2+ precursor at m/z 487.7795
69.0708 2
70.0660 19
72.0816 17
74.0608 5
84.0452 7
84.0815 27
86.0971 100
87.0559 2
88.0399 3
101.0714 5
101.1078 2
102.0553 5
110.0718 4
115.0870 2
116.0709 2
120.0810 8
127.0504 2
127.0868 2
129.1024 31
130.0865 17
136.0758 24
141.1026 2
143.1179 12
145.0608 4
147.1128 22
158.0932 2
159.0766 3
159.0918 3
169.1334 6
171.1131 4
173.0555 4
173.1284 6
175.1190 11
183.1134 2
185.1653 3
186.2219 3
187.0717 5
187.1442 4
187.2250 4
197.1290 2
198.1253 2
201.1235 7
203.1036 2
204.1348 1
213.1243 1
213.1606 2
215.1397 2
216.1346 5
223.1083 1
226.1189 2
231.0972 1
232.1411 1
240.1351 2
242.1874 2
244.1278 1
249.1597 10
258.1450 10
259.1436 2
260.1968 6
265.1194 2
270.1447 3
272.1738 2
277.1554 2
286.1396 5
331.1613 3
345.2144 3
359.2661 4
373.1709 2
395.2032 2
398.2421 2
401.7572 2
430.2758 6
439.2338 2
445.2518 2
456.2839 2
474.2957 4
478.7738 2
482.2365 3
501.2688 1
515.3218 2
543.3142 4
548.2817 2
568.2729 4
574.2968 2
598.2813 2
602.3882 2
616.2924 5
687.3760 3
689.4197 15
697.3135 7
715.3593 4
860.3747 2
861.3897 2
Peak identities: 86.0971 imm(L/I); 129.1024 y1-H2O; 84.0815 imm(K-NH3); 147.1128 y1; 130.0865 y1-NH3; 72.0816 imm(V); 689.4197 y6; 143.1179 int. GI-CO; 258.1450 a3; 201.1235 int. IS; 173.1284 int. IS-CO; 260.1968 y2; 216.1346 int. SK; 286.1396 b3; 616.2924 b6; 715.3593 b7; 145.0608 a2; 173.0555 b2; 474.2957 y4; 359.2661 y3; 171.1131 int. GI; 345.2144 y6++; 88.0399 a1; 331.1613 int. SKD; 185.1653 int. VL-CO; 401.7572 y7++; 478.7738 prec-H2O++; 456.2839 y4-H2O; 183.1134 int. IS-H2O; 198.1253 int. SK-H2O; 598.2813 b6-H2O; 602.3882 y5; 101.1078 imm(K); 242.1874 y2-H2O; 213.1606 int. VL; 373.1709 b4; 501.2688 b5; 244.1278 int. KD
Possible identities:
* DGISKDVLK (99%)
Molecular formula: C42H75N11O15
Calculated mass: 973.5444 Da
Precursor mass error: +0.0 ppm
Matched intensity: 62%
Bonds covered: 7 of 8
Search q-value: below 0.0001
Species: Homo sapiens
Neutral mass: 973.544 Da
Stretches of unproven order: D1-G2

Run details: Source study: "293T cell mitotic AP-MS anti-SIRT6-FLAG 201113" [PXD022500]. This one is from Homo sapiens. Sample conditions: strain: HEK293T; material: cells; treatment: paclitaxel (mitotic arrest); time: mitosis; medium: DMEM with 10% fetal bovine serum; extract: anti-FLAG immunoprecipitation, in-gel digest. The peptides come from proteins digested with trypsin. Fragmentation: HCD; instrument: Q Exactive HF.